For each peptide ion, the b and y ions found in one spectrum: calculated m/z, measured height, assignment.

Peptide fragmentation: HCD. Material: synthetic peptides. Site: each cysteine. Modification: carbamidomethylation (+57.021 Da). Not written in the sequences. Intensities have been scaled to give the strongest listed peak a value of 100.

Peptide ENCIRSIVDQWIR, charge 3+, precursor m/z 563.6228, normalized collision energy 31
#1 mass:1215.579 | y:1 | ann:b10
#2 mass:1087.520 | y:2 | ann:b9
#3 mass:1016.552 | y:6 | ann:y8
#4 mass:972.493 | y:3 | ann:b8
#5 mass:929.520 | y:1 | ann:y7
#6 mass:873.425 | y:10 | ann:b7
#7 mass:816.436 | y:67 | ann:y6
#8 mass:780.409 | y:21 | ann:y12++
#9 mass:760.341 | y:9 | ann:b6
#10 mass:723.388 | y:67 | ann:y11++
#11 mass:717.368 | y:100 | ann:y5
#12 mass:701.333 | y:3 | ann:b11++
#13 mass:673.309 | y:2 | ann:b5
#14 mass:643.372 | y:29 | ann:y10++
#15 mass:602.341 | y:54 | ann:y4
#16 mass:586.830 | y:32 | ann:y9++
#17 mass:474.282 | y:40 | ann:y3
#18 mass:437.216 | y:1 | ann:b7++
#19 mass:408.722 | y:2 | ann:y6++
#20 mass:404.123 | y:3 | ann:b3
#21 mass:380.674 | y:2 | ann:b6++
#22 mass:359.188 | y:2 | ann:y5++
#23 mass:337.158 | y:1 | ann:b5++
#24 mass:301.674 | y:5 | ann:y4++
#25 mass:288.203 | y:15 | ann:y2
#26 mass:244.093 | y:11 | ann:b2
#27 mass:175.119 | y:17 | ann:y1

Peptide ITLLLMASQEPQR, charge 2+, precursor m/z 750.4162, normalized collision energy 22
#1 mass:1325.713 | y:2 | ann:b12
#2 mass:1285.693 | y:5 | ann:y11
#3 mass:1172.609 | y:15 | ann:y10
#4 mass:1100.602 | y:31 | ann:b10
#5 mass:1059.525 | y:58 | ann:y9
#6 mass:971.559 | y:14 | ann:b9
#7 mass:946.441 | y:100 | ann:y8
#8 mass:843.501 | y:9 | ann:b8
#9 mass:815.401 | y:83 | ann:y7
#10 mass:756.469 | y:30 | ann:b7
#11 mass:744.363 | y:88 | ann:y6
#12 mass:693.874 | y:3 | ann:y12++
#13 mass:685.432 | y:28 | ann:b6
#14 mass:657.331 | y:32 | ann:y5
#15 mass:586.808 | y:4 | ann:y10++
#16 mass:554.391 | y:36 | ann:b5
#17 mass:530.266 | y:11 | ann:y9++
#18 mass:529.273 | y:51 | ann:y4
#19 mass:473.724 | y:2 | ann:y8++
#20 mass:441.307 | y:51 | ann:b4
#21 mass:400.230 | y:73 | ann:y3
#22 mass:328.223 | y:19 | ann:b3
#23 mass:303.178 | y:1 | ann:y2
#24 mass:215.139 | y:6 | ann:b2
#25 mass:175.119 | y:7 | ann:y1

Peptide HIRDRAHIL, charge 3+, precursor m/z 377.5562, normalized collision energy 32
#1 mass:749.417 | y:9 | ann:b6
#2 mass:522.278 | y:8 | ann:b4
#3 mass:500.283 | y:4 | ann:b8++
#4 mass:497.301 | y:6 | ann:y8++
#5 mass:443.741 | y:100 | ann:b7++
#6 mass:440.759 | y:3 | ann:y7++
#7 mass:407.251 | y:2 | ann:b3
#8 mass:382.245 | y:1 | ann:y3
#9 mass:375.212 | y:17 | ann:b6++
#10 mass:339.693 | y:19 | ann:b5++
#11 mass:251.150 | y:7 | ann:b2
#12 mass:245.186 | y:3 | ann:y2
#13 mass:132.102 | y:14 | ann:y1

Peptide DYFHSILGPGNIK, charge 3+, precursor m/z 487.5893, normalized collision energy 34
#1 mass:933.446 | y:2 | ann:b8
#2 mass:898.536 | y:12 | ann:y9
#3 mass:876.425 | y:2 | ann:b7
#4 mass:763.341 | y:14 | ann:b6
#5 mass:698.420 | y:25 | ann:y7
#6 mass:673.367 | y:1 | ann:y12++
#7 mass:650.257 | y:33 | ann:b5
#8 mass:591.835 | y:6 | ann:y11++
#9 mass:585.336 | y:100 | ann:y6
#10 mass:563.225 | y:16 | ann:b4
#11 mass:528.314 | y:56 | ann:y5
#12 mass:518.301 | y:8 | ann:y10++
#13 mass:438.716 | y:1 | ann:b7++
#14 mass:431.261 | y:32 | ann:y4
#15 mass:426.166 | y:1 | ann:b3
#16 mass:374.240 | y:6 | ann:y3
#17 mass:349.713 | y:2 | ann:y7++
#18 mass:325.632 | y:1 | ann:b5++
#19 mass:293.171 | y:14 | ann:y6++
#20 mass:279.098 | y:8 | ann:b2
#21 mass:264.661 | y:57 | ann:y5++
#22 mass:260.197 | y:8 | ann:y2
#23 mass:216.134 | y:1 | ann:y4++
#24 mass:147.113 | y:16 | ann:y1